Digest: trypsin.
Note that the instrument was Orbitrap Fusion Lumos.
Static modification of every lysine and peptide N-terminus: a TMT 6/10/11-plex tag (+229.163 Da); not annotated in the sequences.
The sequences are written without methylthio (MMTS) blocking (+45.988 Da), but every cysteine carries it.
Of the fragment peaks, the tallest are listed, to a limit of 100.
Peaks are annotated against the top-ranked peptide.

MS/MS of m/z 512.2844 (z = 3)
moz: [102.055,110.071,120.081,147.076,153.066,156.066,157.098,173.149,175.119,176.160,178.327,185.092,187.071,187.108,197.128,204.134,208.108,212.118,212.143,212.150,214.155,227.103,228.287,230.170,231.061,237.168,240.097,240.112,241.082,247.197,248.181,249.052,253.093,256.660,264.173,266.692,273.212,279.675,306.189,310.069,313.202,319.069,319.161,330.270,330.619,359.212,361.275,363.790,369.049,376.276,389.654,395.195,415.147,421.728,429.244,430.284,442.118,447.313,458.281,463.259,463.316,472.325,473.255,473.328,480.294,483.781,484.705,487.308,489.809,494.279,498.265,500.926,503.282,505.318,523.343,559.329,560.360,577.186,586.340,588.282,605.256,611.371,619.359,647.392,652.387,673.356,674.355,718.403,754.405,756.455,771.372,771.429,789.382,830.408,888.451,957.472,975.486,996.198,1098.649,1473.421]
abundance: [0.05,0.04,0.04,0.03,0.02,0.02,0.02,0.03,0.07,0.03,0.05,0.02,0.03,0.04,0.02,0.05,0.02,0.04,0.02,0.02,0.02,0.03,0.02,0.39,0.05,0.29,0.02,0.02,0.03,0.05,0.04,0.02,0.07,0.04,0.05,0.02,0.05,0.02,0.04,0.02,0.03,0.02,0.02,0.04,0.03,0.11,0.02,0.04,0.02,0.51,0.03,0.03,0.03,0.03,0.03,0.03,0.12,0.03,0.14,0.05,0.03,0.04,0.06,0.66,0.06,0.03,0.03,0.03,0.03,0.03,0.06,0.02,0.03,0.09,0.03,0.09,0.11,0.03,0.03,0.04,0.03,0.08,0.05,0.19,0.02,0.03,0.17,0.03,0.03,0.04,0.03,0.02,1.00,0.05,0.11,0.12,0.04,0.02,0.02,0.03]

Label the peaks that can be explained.
imm E 102.055 | SP-28 internal 157.098 | SP internal 185.092 | VS internal 187.108 | whole tag 230.170 | DD internal 231.061 | y2(2+) 237.168 | b1 359.212 | y1 376.276 | a2 430.284 | b2 458.281 | y2 473.328 | b3 559.329 | y3 560.360 | y4 647.392 | b4 674.355 | b5-18 771.372 | b5 789.382 | b6 888.451 | b7-18 957.472 | b7 975.486

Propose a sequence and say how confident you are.
1. EVTDDVSSPK, probability 0.99

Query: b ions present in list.
b1, b2, b3, b4, b5, b6 and b7.

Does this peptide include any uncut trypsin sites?
Zero missed sites.